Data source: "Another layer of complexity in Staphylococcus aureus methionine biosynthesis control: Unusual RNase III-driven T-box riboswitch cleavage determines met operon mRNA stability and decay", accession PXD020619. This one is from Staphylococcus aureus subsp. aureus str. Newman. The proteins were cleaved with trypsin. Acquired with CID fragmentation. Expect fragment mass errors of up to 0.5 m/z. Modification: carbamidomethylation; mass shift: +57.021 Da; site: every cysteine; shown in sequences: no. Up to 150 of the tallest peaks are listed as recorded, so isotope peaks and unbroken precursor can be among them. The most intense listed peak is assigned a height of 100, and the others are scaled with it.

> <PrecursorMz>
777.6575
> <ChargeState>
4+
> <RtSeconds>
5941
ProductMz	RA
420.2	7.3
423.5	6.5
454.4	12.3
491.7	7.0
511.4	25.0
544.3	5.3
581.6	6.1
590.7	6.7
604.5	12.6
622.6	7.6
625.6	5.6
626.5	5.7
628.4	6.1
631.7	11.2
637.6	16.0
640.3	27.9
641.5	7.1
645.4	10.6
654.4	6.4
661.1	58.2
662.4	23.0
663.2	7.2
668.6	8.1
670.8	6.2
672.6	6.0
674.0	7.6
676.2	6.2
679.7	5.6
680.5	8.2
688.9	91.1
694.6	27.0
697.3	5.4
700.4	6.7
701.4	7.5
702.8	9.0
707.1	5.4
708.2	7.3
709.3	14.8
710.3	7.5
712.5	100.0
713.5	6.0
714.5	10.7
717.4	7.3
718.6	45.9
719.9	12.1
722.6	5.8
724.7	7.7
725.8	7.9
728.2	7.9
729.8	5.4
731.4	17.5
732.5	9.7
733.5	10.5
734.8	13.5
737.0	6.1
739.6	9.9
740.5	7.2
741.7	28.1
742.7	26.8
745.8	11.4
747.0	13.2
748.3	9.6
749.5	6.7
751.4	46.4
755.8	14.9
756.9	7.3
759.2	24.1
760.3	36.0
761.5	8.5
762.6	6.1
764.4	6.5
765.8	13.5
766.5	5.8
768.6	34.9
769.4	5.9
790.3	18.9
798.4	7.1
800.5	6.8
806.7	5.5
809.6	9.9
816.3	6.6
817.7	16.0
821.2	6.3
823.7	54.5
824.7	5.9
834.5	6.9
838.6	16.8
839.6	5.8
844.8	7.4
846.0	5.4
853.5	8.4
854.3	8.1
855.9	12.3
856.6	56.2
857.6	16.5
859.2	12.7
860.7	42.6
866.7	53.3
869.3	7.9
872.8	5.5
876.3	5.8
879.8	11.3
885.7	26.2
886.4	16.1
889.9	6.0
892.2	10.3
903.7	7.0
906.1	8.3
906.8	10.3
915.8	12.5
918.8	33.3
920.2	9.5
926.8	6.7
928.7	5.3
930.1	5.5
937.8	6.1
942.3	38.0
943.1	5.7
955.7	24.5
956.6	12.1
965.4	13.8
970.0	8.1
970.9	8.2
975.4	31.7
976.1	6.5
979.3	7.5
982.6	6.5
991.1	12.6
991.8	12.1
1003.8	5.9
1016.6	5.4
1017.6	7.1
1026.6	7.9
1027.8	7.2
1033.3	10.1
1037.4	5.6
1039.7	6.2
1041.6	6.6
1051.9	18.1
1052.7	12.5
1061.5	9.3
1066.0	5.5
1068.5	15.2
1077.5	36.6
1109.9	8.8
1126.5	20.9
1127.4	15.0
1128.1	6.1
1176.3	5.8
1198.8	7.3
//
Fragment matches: 454.4 (y4); 511.4 (y5); 640.3 (y6); 641.5 (y6 iso1); 718.6 (b20^3+); 823.7 (b23^3+ or y16^2+); 856.6 (y8); 857.6 (y8 iso1); 866.7 (b24^3+); 906.1 (b16^2+); 918.8 (b26^3+); 942.3 (y18^2+); 955.7 (y9 or b17^2+); 1077.5 (b20^2+); 1198.8 (y12)
Putative IDs:
1) R[+10.0083]AGVITFNLQDVHPHDVATAVDTEGVAVR[+10.0083]: confident
Modified residues: a heavy SILAC label on R1 and a heavy SILAC label on R29; Formula: C122[13C]12H215N33[15N]8O43; Precursor mass error: -1.7 ppm; Bond coverage: 9 of 28; Protein: Probable cysteine desulfurase (csd, P63518); Measured neutral mass: 3106.601 Da; Stretches of unproven order: R1-D11, V12-D16, A18-A20, D22-T23, A27-R29